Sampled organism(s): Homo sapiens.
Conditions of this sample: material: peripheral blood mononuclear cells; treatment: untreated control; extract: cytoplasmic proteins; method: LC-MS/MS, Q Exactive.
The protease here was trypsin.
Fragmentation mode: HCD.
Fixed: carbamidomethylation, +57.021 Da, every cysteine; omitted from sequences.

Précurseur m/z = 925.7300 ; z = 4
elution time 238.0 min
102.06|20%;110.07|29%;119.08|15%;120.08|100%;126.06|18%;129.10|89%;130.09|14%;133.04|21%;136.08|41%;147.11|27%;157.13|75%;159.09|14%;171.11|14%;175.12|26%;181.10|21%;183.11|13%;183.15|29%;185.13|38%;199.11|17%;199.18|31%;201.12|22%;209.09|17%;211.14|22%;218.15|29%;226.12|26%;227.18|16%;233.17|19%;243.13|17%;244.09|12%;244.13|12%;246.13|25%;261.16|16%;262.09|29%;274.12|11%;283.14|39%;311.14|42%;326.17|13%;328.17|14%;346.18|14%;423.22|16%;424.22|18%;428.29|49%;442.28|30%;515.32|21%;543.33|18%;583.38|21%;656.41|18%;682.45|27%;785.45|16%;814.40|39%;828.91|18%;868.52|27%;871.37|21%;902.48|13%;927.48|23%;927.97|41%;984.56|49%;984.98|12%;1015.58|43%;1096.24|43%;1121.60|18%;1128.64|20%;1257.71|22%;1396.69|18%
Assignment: LLDKLVGEFLEVTCINPTFICDHPQIMSPLAK as its M+1 isotope 0.90
Modifications: only the fixed ones
Bonds covered: 16 of 31
Protein: Lysine--tRNA ligase (KARS1, Q15046)
Precursor neutral mass: 3698.891 Da (M+1 peak)
Order not fixed by the main ion series: D3-L5, G7-E8, L10-E11, V12-I15, P17-T18, F19-I20, C21-D22, P24-M27, P29-L30
Interpreted peaks: immonium E = 102.06, immonium H = 110.07, immonium F = 120.08, y1-18 = 129.10, y1-17 = 130.09, immonium C(cam) = 133.04, y1 = 147.11, a2 = 199.18, y2-17 = 201.12, y2 = 218.15, b2 = 227.18, internal-PTF-18 = 328.17, internal-PTF = 346.18, y4 = 428.29, y5 = 515.32, b5 = 583.38, b6 = 682.45, y14^2 = 828.91, b8 = 868.52, y16^2 = 927.97, y9 = 984.56, y17^2 = 984.98, b9 = 1015.58, y10 = 1121.60, b11 = 1257.71, y12 = 1396.69